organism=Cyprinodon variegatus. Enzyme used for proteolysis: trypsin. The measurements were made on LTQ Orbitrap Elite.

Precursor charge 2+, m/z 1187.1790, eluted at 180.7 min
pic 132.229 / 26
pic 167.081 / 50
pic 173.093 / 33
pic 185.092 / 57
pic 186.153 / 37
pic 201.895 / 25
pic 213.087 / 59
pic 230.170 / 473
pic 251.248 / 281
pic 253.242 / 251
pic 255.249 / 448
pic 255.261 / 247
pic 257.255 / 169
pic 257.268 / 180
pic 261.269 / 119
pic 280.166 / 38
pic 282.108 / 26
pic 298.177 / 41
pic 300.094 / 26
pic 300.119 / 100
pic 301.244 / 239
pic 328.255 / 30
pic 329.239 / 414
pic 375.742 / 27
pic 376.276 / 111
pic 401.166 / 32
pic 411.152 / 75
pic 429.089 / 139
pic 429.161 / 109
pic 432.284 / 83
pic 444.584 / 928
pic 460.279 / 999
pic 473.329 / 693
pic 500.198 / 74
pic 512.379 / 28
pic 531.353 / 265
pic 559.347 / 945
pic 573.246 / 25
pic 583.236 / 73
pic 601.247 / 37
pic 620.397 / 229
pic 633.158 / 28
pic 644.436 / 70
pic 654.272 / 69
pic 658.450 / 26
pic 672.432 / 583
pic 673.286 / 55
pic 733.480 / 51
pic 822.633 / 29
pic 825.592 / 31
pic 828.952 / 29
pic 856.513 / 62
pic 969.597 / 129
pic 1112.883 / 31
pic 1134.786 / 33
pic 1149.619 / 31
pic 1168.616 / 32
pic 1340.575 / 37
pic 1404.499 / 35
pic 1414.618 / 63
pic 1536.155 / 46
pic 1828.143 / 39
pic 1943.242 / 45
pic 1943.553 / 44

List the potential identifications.
[TMT6plex]-VMVIPSLPDSEATALFPK[TMT6plex]
Estimated probability: 99%

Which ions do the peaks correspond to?
460.279 = b2+ | 559.347 = b3+ | 473.329 = y2+ | 672.432 = b4+ | 230.170 = tag ion | 329.239 = b1+ | 531.353 = a3+ | 301.244 = a1+ | 620.397 = y3+ | 969.597 = b7+ | 376.276 = y1+ | 429.161 = internal PDSE | 300.119 = internal PDS | 432.284 = a2+ | 500.198 = internal PDSEA | 644.436 = a4+ | 856.513 = b6+ | 213.087 = internal PD | 185.092 = internal PS | 733.480 = y4+ | 167.081 = internal PS-H2O | 298.177 = internal IPS | 280.166 = internal IPS-H2O | 601.247 = internal PDSEAT | 173.093 = internal AT | 282.108 = internal PDS-H2O

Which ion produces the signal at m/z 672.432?
That's b4+ at m/z 672.432, in other words the first 4 residues (VMVI), charge 1+.

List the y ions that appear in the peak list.
y1, y2, y3 and y4.

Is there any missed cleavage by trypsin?
None were missed.

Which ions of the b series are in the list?
b1, b2, b3, b4, b6 and b7.